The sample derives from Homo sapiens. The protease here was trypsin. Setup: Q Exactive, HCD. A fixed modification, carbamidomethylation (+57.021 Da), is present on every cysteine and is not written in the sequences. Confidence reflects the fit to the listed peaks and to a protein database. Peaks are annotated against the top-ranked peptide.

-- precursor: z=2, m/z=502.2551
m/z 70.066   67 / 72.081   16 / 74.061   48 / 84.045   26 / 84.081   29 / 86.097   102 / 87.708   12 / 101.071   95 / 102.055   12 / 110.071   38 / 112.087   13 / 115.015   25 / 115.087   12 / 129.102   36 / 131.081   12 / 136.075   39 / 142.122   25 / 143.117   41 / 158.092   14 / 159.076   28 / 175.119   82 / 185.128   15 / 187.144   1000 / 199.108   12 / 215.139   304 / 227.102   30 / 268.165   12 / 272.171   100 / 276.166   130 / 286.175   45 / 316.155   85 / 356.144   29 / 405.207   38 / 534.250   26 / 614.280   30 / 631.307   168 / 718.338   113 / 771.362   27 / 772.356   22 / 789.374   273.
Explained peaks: 175.119 [y1 +R], 276.166 [y2 +T], 405.207 [y3 +E], 534.250 [y4 +E], 631.307 [y5 +P], 316.155 [y5++], 718.338 [y6 +S], 789.374 [y7 +A], 215.139 [b2 +TL], 286.175 [b3 +A], 158.092 [y1-NH3], 614.280 [y5-NH3], 771.362 [y7-H2O], 268.165 [b3-H2O], 74.061 [a1], 187.144 [a2], 131.081 [internal AS-CO], 159.076 [internal AS], 185.128 [internal LA], 199.108 [internal PE-CO], 227.102 [internal PE], 356.144 [internal PEE], 70.066 [imm P], 84.045 [imm E-H2O], 86.097 [imm L/I], 102.055 [imm E], 112.087 [imm R-NH3]
Interpretation: TLASPEETR (prob. 0.99)
Mods: none; Precursor mass error: -2.5 ppm; Cleavages seen: 7 of 8; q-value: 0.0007; Protein: Vasorin (VASN, Q6EMK4)